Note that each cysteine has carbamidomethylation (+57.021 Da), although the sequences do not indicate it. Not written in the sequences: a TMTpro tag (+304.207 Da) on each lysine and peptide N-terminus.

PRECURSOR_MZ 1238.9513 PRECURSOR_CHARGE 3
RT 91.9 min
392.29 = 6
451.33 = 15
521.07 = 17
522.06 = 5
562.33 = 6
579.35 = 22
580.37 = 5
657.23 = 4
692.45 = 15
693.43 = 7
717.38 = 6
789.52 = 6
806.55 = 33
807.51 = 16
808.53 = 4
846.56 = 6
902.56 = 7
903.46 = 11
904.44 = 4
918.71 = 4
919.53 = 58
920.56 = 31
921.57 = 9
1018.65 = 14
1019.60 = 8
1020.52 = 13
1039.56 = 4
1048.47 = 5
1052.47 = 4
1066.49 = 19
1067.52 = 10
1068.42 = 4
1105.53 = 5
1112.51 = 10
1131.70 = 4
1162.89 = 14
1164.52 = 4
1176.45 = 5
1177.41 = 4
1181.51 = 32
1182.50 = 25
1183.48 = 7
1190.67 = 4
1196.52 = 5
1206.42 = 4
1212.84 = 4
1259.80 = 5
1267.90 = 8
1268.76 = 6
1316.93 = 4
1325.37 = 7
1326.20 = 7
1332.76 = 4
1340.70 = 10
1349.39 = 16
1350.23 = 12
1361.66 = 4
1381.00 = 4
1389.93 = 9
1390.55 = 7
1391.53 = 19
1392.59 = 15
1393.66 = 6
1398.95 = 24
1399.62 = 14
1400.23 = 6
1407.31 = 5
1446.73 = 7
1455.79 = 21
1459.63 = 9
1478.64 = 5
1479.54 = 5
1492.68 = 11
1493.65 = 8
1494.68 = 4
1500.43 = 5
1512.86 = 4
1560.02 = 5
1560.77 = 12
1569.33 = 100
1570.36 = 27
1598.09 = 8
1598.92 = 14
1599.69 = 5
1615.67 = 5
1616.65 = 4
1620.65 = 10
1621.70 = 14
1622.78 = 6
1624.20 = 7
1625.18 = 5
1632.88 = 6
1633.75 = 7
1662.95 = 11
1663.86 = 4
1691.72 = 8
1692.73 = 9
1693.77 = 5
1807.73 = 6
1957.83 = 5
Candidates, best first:
1. SPDLGEYDPLTQADSDESEDDLVLNLQK (near certain, 99%)
Chemical formula: C147[13C]14H254N34[15N]4O61 | Theoretical neutral mass: 3713.8293 Da | Precursor error: +0.8 ppm
Peak labels:
451.33 y1
579.35 y2
692.45 y3
806.55 y4
919.53 y5
1018.65 y6
1131.70 y7
1361.66 y9
1112.51 y17++
1162.89 y18++
1267.90 y20++
1325.37 y21++
392.29 b1
717.38 b4
903.46 b6
1066.49 b7
1181.51 b8
1492.68 b11
1620.65 b12
1691.72 b13
1349.39 b22++
1398.95 b23++
1632.88 b27++
562.33 y2-NH3
902.56 y5-NH3
1560.77 y11-NH3
580.37 y2 isotope
693.43 y3 isotope
807.51 y4 isotope
904.44 b6 isotope
920.56 y5 isotope
1019.60 y6 isotope
1067.52 b7 isotope
1182.50 b8 isotope
1493.65 b11 isotope
1692.73 b13 isotope

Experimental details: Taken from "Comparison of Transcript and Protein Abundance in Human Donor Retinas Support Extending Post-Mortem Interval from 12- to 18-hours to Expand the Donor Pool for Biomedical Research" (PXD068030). This sample is of Homo sapiens origin. The sample: material: retina (macular punch inferior to fovea); mixed in multiplex: post-mortem interval 12 h and 18 h, 7 donors; fraction: high pH fraction 21% acetonitrile. For digestion, trypsin was used. Spectra were acquired by CID fragmentation; the instrument was Orbitrap Eclipse. MS2 resolution: low (0.5 m/z tolerance).